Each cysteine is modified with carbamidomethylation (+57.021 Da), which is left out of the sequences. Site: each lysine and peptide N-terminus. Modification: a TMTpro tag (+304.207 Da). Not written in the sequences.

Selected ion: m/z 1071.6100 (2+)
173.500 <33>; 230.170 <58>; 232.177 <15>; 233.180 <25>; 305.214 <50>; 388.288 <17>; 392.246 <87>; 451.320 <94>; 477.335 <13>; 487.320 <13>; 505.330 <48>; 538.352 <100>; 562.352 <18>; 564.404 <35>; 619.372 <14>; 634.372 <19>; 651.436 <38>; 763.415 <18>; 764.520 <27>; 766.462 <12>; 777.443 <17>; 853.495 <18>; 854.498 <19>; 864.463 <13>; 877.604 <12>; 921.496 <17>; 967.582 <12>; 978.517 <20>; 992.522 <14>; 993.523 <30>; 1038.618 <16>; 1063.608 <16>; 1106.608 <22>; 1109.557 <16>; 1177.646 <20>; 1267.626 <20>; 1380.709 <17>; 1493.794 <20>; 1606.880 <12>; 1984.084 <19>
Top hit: SLEETQLALSSDLK
Probability correct: 98%
Other possibilities: none found
Elemental formula: C81[13C]14H162N18[15N]4O32 | Theoretical neutral mass: 2141.2077 Da | Mass error: -1.0 ppm | Cleavages seen: 10 of 13
Peak annotations: 451.320 y1, 564.404 y2, 766.462 y4, 853.495 y5, 392.246 b1, 505.330 b2, 634.372 b3, 763.415 b4, 864.463 b5, 992.522 b6, 487.320 b2-H2O, 477.335 a2, 305.214 tag ion, 854.498 y5 13C

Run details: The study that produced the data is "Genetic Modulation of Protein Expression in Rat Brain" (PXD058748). The analysed material came from Rattus norvegicus. Sample conditions: material: whole brain. Peptides were generated by digestion with trypsin. The spectra come from Orbitrap Fusion, and fragmentation was by HCD.